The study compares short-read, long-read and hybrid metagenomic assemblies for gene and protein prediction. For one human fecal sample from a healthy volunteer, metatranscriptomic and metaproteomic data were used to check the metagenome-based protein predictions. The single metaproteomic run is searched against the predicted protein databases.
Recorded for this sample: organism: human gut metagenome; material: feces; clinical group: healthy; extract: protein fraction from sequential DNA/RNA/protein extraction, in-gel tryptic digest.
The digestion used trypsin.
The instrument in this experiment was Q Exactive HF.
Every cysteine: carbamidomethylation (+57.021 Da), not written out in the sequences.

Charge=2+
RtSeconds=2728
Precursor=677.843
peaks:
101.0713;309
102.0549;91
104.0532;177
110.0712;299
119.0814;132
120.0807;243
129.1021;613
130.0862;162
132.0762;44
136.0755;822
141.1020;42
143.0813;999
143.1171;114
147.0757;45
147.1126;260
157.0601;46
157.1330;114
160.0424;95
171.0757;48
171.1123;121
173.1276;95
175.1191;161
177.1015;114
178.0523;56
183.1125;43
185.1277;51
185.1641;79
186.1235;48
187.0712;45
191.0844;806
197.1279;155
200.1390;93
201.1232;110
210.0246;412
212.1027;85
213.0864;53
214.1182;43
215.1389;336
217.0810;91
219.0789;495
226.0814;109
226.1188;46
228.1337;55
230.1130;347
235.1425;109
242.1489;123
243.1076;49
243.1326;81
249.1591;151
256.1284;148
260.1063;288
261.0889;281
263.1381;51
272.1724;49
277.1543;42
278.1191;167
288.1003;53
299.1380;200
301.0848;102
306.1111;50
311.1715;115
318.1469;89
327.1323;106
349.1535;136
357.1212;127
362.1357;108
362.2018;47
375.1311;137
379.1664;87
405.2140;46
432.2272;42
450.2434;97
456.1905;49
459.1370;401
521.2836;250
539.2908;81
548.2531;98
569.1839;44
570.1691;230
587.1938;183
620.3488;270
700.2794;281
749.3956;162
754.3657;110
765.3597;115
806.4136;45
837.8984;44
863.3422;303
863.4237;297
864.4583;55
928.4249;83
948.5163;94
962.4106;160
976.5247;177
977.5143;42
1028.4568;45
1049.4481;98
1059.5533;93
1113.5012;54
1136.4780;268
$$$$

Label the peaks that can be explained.
Q immonium	101.0713
E immonium	102.0549
M immonium	104.0532
H immonium	110.0712
a2	157.1330
b2	185.1277
y2-H2O	260.1063
y2-NH3	261.0889
y2	278.1191
y3-NH3	362.1357
y3	379.1664
b9^2	432.2272
b4	450.2434
b5	521.2836
b11^2	539.2908
b6	620.3488
b7	749.3956
b8	806.4136
b9	863.4237
b10	976.5247
b11-H2O	1059.5533

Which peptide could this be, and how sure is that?
ALQHAVEGGITQM (confidence 99%)

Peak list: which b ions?
b2, b4, b5, b6, b7, b8, b9, b10 and b11.

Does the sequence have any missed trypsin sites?
None were missed.

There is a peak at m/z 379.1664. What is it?
m/z 379.1664 corresponds to y3, i.e. the last 3 residues (TQM), charge 1+.